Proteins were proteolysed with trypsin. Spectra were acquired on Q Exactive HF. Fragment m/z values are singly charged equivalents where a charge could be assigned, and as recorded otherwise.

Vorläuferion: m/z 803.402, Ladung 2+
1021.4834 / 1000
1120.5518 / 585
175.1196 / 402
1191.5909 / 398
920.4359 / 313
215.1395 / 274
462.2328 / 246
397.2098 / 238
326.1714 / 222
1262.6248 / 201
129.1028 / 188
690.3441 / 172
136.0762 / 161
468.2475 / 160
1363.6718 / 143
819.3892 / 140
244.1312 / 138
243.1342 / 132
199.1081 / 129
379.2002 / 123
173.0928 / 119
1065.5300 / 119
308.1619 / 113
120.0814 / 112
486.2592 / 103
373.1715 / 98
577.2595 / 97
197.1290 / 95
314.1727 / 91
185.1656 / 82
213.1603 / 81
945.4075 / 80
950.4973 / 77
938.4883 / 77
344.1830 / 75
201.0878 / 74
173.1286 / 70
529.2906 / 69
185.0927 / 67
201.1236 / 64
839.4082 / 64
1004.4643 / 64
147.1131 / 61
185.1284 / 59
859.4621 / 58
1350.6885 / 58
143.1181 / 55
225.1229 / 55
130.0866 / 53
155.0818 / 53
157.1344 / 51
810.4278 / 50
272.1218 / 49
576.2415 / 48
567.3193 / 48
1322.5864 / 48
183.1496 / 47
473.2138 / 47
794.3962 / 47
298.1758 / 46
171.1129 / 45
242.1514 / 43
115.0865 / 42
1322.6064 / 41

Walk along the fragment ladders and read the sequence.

The precursor m/z of 803.402 at charge 2+ translates to a neutral mass of 1604.789 Da.

Take water plus a proton (19.018) as the start and read the y series from the C-terminus:
y1 175.1196: +156.1018 = R
y? 462.2328: +287.1132 = a gap that may be T + W (this step gives no order)
y? 577.2595: +115.0267 = D
y? 690.3441: +113.0846 = L/I
y? 819.3892: +129.0451 = E
y? 920.4359: +101.0467 = T
y? 1021.4834: +101.0475 = T
y? 1120.5518: +99.0684 = V
y? 1191.5909: +71.0391 = A
y? 1262.6248: +71.0339 = A
y? 1363.6718: +101.0470 = T
From the last y ion to the whole peptide (MH+): 242.12 = a gap that may be E + L/I, or K + N (this step gives no order)

b fragments, read from the N-terminus, starting with one proton (1.007):
b2 243.1342: +242.1269 = a gap that may be E + L/I, or K + N (this step gives no order)
b3 344.1830: +101.0488 = T
b5 486.2592: +142.0762 = tentatively A + A

That gives <242.1269>TAAVTTELD<287.1132>R; these steps do not settle the rest. Any L could be I.

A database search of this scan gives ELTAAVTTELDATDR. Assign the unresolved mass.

242.1269: EL, 242.127 by calculation
287.1132: ATD, 287.112 by calculation
The whole peptide comes to 1604.789 Da, against 1604.789 measured.

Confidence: confident
Fragment annotation:
  1021.4834 y9
  1120.5518 y10
  175.1196 y1
  1191.5909 y11
  920.4359 y8
  215.1395 a2
  462.2328 y4
  397.2098 b4-18
  326.1714 b3-18
  1262.6248 y12
  690.3441 y6
  468.2475 b5-18
  1363.6718 y13
  819.3892 y7
  244.1312 int(TAA)
  243.1342 b2
  173.0928 int(TA)
  486.2592 b5
  577.2595 y5
  344.1830 b3
  173.1286 int(VT-28)
  201.1236 int(VT)
  1004.4643 y9-17
  143.1181 int(AV-28)
  225.1229 b2-18
  155.0818 int(TA-18)
  567.3193 b6-18
  794.3962 prec-18^2
  171.1129 int(AV)
  242.1514 int(AAV)